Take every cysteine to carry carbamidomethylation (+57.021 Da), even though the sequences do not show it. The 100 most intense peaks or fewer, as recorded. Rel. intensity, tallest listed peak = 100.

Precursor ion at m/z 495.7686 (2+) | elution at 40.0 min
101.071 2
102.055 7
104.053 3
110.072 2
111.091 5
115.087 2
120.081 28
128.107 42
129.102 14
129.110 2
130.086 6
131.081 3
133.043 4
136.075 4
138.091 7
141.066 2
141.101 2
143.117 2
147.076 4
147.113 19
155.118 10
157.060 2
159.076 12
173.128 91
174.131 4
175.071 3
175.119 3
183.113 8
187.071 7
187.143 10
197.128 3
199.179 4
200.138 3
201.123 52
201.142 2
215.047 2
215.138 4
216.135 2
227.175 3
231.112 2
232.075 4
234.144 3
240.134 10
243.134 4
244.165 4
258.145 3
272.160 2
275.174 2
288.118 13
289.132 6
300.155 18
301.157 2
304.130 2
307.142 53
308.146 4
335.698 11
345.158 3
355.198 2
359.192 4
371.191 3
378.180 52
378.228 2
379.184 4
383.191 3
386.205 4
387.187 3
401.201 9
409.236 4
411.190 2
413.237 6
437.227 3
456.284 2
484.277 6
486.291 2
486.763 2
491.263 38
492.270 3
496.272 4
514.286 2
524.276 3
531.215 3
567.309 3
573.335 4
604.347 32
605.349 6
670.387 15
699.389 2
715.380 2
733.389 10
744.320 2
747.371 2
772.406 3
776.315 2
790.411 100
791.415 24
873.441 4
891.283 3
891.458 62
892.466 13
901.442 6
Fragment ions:
y1	147.113
y2	307.142
y3	378.180
y4	491.263
y5	604.347
y6	733.389
y7	790.411
y8	891.458
b2	201.123
b3	258.145
b4	387.187
y1-H2O	129.102
y1-NH3	130.086
y2-H2O	289.132
y6-H2O	715.380
y7-H2O	772.406
y8-H2O	873.441
y8-H2O++	437.227
b2-H2O	183.113
b3-H2O	240.134
a2	173.128
a4	359.192
prec-H2O++	486.763
int TG-CO	131.081
int TG-H2O	141.066
int TG	159.076
int GE	187.071
int LL-CO	199.179
int EL-CO	215.138
int LL	227.175
int AC	232.075
int EL	243.134
int TGE	288.118
int GEL	300.155
int LAC	345.158
int TGEL	401.201
int GELL	413.237
imm(E)	102.055
imm(C(cam))	133.043
a2 13C	174.131
int GEL 13C	301.157
y2 13C	308.146
y3 13C	379.184
y4 13C	492.270
y5 13C	605.349
y7 13C	791.415
y8 13C	892.466
Proposed peptides:
  VTGELLACK (99%)
Mods: only the fixed ones | Elemental formula: C42H75N11O14S | Theoretical neutral mass: 989.5216 Da | Explained intensity: 75% | Backbone bonds with an ion: 8 of 8 | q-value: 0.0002 | Order taken from the database: none

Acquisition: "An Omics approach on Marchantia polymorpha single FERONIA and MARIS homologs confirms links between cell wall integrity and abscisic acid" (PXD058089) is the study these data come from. Sample species: Marchantia polymorpha. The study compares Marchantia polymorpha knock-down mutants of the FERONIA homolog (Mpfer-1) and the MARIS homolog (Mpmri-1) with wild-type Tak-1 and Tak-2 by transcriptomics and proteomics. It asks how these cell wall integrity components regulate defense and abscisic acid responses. The sample: run type: fraction series; material: thallus with rhizoids; pooled conditions: Tak-1, Tak-2, Mpfer-1, Mpmri-1; extract: strong cation exchange fractionation; fraction: SCX fraction 5. Protease used: trypsin. Fragment spectra were generated by HCD and measured on Q Exactive Plus.